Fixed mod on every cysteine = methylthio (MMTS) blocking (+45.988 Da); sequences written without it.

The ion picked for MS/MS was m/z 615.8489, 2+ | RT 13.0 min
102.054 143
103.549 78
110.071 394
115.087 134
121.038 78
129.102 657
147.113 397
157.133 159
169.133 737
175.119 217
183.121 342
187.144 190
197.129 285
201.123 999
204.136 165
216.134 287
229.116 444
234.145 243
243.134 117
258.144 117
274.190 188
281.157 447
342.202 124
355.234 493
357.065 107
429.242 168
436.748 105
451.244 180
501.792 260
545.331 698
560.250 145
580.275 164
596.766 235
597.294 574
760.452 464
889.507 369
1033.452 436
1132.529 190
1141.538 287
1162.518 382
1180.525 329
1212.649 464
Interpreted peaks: [(102.05, "a1"), (129.10, "y1-H2O"), (147.11, "y1"), (201.12, "a2"), (216.13, "y2-H2O"), (229.12, "b2"), (234.15, "y2"), (342.20, "b3"), (436.75, "y8-NH3++"), (501.79, "y9++"), (545.33, "y5"), (760.45, "y7"), (889.51, "y8")]
Possible sequences:
#1 EVLESKPTISK [near certain]
PTMs: none | Molecular formula: C54H95N13O19 | Theoretical neutral mass: 1229.6867 Da | Bond coverage: 6 of 10 | Source protein: Proteasome subunit beta (psmb4, A0AAD8CJ92) | Measured neutral mass: 1229.683 Da | Stretches of unproven order: E1-V2, S5-K6, P7-I9

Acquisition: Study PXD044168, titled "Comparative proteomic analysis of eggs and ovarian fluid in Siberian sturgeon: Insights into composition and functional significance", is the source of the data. Derived from Acipenser baerii. Enzyme: trypsin. The experiment used Orbitrap Exploris 480 as its mass spectrometer.